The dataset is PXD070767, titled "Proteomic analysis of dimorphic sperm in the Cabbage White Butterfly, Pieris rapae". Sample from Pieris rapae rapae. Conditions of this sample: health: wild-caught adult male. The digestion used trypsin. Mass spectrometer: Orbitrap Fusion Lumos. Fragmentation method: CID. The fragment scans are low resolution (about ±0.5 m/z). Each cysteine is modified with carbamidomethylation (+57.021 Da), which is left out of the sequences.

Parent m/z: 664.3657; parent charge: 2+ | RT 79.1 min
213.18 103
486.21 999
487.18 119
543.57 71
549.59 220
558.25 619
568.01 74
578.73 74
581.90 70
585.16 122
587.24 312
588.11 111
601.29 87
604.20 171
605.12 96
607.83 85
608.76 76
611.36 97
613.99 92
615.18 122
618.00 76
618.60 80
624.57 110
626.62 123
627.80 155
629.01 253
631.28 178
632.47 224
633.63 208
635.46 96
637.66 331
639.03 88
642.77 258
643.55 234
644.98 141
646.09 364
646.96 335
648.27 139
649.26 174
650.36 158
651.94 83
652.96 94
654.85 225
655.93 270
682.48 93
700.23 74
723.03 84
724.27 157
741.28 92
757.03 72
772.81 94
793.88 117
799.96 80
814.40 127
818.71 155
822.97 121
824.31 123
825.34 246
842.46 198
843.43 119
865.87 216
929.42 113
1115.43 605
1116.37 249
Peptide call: IVWDNLTPEIK
Conf.: 99%
Alternative assignments: none close
Modified residues: none
Chemical formula: C62H98N14O18
Calculated monoisotopic mass: 1326.7184 Da
Precursor error: -1.1 ppm
Intensity explained: 40%
Bonds covered: 7 of 10
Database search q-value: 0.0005
Precursor neutral mass: 1326.717 Da
Residues whose order the peaks leave open: P8-K11
Marked peaks: {"213.18": "b2", "486.21": "y4", "487.18": "y4 13C", "558.25": "y9^2+", "587.24": "y5", "588.11": "y5 13C", "607.83": "y10^2+", "700.23": "y6", "724.27": "b6-NH3", "741.28": "b6", "814.40": "y7", "824.31": "b7-H2O", "825.34": "b7-NH3", "842.46": "b7", "843.43": "b7 13C", "929.42": "y8", "1115.43": "y9", "1116.37": "y9 13C"}